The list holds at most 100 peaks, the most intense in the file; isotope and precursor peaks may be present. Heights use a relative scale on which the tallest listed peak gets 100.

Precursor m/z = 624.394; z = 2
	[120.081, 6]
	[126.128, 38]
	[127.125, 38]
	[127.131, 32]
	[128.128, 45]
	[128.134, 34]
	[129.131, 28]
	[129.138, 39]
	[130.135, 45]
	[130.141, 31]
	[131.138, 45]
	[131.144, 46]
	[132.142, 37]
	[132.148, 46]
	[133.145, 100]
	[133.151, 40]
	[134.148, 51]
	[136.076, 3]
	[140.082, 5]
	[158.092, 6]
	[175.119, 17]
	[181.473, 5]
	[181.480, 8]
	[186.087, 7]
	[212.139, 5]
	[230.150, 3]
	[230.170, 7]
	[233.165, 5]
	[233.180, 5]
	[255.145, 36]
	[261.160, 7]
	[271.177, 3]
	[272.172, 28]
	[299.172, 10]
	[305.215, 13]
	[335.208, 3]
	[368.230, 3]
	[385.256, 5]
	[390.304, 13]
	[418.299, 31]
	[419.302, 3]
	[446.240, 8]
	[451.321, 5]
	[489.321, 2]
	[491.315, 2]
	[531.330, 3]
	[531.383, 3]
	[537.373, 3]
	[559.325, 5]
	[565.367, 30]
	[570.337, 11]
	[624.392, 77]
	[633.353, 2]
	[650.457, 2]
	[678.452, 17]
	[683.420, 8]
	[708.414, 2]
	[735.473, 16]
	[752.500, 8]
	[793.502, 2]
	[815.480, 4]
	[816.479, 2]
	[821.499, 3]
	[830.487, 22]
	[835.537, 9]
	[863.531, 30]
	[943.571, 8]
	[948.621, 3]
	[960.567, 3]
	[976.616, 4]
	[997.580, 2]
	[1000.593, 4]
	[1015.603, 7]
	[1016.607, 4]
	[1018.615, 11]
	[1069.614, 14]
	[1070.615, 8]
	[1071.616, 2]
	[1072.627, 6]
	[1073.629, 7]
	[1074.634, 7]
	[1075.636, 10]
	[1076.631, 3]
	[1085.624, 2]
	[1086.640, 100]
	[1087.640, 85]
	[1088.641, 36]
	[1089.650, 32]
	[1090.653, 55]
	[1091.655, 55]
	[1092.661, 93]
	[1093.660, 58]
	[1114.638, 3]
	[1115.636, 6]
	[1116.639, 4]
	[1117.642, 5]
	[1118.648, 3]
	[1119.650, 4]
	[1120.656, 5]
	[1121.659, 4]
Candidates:
1) (tmtpro)-LFIGQIPR: almost certain
Calculated mass: 1246.7722 Da; Explained intensity: 59%; Residues whose order the peaks leave open: none
Peaks accounted for:
mz,ion
120.081,immonium F
126.128,reporter ion
127.125,reporter ion
127.131,reporter ion
128.128,reporter ion
128.134,reporter ion
129.131,reporter ion
129.138,reporter ion
130.135,reporter ion
130.141,reporter ion
131.138,reporter ion
131.144,reporter ion
132.142,reporter ion
132.148,reporter ion
133.145,reporter ion
133.151,reporter ion
134.148,reporter ion
158.092,y1-NH3
175.119,y1
255.145,y2-NH3
272.172,y2
299.172,IGQ internal
305.215,tag ion
368.230,y3-NH3
385.256,y3
390.304,a1
418.299,b1
419.302,b1 isotope
446.240,FIGQ internal
537.373,a2
565.367,b2
570.337,y5
624.392,prec^2
650.457,a3
678.452,b3
683.420,y6
735.473,b4
830.487,y7
835.537,a5
863.531,b5
948.621,a6
976.616,b6

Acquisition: Species listed for the study: Homo sapiens and Mus musculus. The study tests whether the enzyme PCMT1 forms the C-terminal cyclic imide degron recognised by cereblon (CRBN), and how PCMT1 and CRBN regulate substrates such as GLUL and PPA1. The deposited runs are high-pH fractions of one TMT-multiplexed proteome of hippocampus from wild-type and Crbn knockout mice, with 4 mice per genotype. Sample details: run type: fraction series; material: hippocampus; tmt channels: wild type and Crbn knockout mice (4 each); fraction: 14. The proteins underwent trypsin digestion. Measured on Orbitrap Eclipse (HCD).